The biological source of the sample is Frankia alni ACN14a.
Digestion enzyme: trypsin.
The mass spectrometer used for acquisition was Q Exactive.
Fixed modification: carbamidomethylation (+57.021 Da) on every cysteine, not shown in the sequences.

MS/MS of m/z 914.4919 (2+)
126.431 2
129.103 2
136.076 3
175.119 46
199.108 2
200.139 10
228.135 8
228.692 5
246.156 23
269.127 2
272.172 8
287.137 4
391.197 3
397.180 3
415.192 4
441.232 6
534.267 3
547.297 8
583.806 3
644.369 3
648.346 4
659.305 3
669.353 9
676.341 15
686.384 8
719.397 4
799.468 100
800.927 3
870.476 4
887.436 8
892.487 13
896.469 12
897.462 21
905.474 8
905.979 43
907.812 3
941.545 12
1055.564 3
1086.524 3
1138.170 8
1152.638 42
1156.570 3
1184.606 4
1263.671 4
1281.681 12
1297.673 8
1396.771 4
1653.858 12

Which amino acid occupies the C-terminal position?
Arginine (R).

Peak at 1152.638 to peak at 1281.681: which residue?
That is a gap of 129.043, so it matches glutamate (E) (residue mass 129.043).

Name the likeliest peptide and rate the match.
NLYREPNPTVLVQER
ID confidence: 0.99

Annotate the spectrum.
175.119 is y1, 905.979 is p-NH3²⁺, 1152.638 is y10, 676.341 is b5, 1281.681 is y11, 1653.858 is b14, 941.545 is y8, 200.139 is a2, 228.135 is b2, 887.436 is b7, 547.297 is b4, 648.346 is a5, 415.192 is y3-NH3, 287.137 is y2-NH3, 1184.606 is b10, 1263.671 is y11-H2O, 719.397 is y12²⁺, 391.197 is b3, 136.076 is Y immonium, 800.927 is y13²⁺, 583.806 is b10-H2O²⁺, 534.267 is b9-H2O²⁺, 644.369 is y5, 199.108 is internal-PT